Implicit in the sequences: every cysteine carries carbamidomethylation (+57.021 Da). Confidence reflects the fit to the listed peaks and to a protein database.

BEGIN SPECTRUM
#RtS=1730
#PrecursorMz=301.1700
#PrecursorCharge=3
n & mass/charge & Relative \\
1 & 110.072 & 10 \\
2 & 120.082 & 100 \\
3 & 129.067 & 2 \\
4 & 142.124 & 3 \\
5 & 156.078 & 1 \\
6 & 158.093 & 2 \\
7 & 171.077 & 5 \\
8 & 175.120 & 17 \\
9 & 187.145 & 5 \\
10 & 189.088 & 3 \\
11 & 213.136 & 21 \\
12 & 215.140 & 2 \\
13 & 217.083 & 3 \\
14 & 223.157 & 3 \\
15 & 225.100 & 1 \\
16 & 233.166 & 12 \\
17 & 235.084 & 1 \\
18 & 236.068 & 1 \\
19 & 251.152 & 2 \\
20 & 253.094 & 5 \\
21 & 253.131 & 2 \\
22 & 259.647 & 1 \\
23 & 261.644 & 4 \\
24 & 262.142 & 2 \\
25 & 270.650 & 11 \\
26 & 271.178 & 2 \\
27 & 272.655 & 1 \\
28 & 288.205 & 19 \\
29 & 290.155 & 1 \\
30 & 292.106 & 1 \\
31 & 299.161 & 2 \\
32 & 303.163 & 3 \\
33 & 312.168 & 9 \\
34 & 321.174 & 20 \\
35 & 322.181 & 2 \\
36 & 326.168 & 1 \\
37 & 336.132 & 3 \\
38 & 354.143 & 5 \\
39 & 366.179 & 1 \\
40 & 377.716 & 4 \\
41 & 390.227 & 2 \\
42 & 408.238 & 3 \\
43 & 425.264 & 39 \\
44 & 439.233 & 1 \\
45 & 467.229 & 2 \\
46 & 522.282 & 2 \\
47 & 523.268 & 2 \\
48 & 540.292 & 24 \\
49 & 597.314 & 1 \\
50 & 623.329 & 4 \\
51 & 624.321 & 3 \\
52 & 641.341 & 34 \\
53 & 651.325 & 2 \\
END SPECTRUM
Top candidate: FITDHIR [0.99]
Modified residues: none; Calculated monoisotopic mass: 900.4818 Da; Precursor error: +7.1 ppm; Matched intensity: 91%; Protein: S-formylglutathione hydrolase (ESD, P10768); Residues: 268-274; Measured neutral mass: 900.488 Da; Residues the ladder does not order: none
Explained peaks:
mz,ion
110.072,imm H
120.082,imm F
158.093,y1-NH3
175.120,y1
187.145,int(IT-CO)
189.088,int(TD-CO)
213.136,y3 2+
215.140,int(IT)
217.083,int(TD)
223.157,int(HI-CO)
225.100,int(DH-CO)
233.166,a2
251.152,int(HI)
253.094,int(DH)
261.644,y4-H2O 2+
270.650,y4 2+
271.178,y2-NH3
288.205,y2
312.168,y5-H2O 2+
321.174,y5 2+
336.132,int(TDH-H2O)
354.143,int(TDH)
366.179,int(DHI)
377.716,y6 2+
408.238,y3-NH3
425.264,y3
467.229,int(ITDH)
522.282,y4-H2O
523.268,y4-NH3
540.292,y4
623.329,y5-H2O
641.341,y5

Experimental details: Derived from Homo sapiens. Fragmentation used: HCD.